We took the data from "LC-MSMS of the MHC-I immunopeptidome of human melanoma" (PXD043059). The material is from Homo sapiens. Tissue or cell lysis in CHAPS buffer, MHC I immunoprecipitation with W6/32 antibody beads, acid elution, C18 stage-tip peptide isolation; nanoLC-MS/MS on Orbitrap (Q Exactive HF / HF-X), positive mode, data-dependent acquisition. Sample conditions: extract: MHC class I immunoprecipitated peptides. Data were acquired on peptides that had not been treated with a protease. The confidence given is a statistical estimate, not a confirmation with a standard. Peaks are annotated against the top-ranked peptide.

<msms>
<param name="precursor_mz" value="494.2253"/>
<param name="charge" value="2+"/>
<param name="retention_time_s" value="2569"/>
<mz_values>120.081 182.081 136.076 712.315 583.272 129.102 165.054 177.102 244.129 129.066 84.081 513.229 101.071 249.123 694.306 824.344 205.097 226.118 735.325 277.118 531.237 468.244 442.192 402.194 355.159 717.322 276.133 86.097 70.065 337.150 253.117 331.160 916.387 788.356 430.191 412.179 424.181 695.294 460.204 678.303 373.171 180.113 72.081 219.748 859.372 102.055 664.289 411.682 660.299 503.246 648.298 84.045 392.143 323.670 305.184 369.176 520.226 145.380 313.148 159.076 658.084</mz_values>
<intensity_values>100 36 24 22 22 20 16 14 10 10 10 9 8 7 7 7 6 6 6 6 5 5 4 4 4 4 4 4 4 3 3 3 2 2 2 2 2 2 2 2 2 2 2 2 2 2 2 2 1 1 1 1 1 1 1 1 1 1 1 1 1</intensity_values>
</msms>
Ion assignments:
ion	m/z
y1	182.081
y2	253.117
y4	468.244
y5	583.272
y6	712.315
y7	859.372
y7²⁺	430.191
y8	916.387
b2	129.066
b3	276.133
b6	648.298
b7	735.325
y6-H2O	694.306
y6-NH3	695.294
b7-H2O	717.322
b8-H2O	788.356
a2	101.071
int(SA)	159.076
int(GF-CO)	177.102
int(GF)	205.097
int(DK)	244.129
int(FE-CO)	249.123
int(FE)	277.118
int(DKS-H2O)	313.148
int(DKS)	331.160
int(EDK-H2O)	355.159
int(EDK)	373.171
int(FED)	392.143
int(DKSA)	402.194
int(EDKS)	460.204
immonium E-H2O	84.045
immonium K-NH3	84.081
immonium E	102.055
immonium F	120.081
immonium Y	136.076
Match: AGFEDKSAY [99%]
Mods: none
Monoisotopic mass: 986.4345 Da
Mass error: +1.5 ppm
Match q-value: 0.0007
Source protein: Inosine triphosphate pyrophosphatase (ITPA, Q9BY32)
Position in protein: 105-113
Neutral mass: 986.436 Da